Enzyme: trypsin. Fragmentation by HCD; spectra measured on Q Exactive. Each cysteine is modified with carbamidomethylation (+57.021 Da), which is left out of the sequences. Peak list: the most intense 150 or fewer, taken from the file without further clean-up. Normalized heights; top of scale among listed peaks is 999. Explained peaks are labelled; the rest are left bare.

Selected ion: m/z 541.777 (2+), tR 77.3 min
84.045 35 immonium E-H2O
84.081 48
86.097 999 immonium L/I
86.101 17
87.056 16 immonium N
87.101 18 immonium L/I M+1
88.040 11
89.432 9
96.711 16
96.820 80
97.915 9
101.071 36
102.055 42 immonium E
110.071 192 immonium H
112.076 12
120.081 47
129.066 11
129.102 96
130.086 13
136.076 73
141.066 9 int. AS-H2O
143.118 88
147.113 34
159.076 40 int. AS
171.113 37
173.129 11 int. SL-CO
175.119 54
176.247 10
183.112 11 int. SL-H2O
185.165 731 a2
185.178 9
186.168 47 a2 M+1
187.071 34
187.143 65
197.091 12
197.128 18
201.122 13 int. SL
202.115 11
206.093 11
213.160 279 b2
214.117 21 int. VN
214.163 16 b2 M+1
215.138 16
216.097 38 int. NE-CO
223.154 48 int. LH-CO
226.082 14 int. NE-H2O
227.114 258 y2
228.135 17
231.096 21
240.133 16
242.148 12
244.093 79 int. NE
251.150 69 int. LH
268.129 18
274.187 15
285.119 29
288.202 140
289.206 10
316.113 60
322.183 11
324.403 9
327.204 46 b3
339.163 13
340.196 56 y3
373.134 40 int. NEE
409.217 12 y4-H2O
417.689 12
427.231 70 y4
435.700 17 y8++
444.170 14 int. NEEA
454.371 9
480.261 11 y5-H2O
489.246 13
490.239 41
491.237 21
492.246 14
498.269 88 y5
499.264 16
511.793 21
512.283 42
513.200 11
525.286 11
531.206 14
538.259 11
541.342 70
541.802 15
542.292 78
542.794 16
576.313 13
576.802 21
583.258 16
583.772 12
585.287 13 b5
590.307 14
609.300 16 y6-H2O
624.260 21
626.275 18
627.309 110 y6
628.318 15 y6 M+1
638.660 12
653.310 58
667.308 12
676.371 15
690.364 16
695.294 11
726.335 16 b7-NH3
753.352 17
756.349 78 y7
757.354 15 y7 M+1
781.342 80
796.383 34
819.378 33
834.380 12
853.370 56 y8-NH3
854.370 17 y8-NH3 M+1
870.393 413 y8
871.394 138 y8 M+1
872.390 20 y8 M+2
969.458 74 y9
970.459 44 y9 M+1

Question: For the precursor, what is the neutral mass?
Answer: 1081.539 Da, the result of (m/z minus 1.00728) times 2.

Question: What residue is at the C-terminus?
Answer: A, alanine.

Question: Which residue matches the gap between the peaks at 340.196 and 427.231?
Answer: Observed 87.035, residue mass 87.032, matched to serine (S).

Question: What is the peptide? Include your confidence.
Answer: IVNEEASLHA (very high, 99%)

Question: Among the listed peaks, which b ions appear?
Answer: b2, b3 and b5.

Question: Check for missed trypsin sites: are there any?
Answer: No site was missed.

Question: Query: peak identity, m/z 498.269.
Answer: m/z 498.269 is due to y5, that is, the last 5 residues (ASLHA), charge 1+.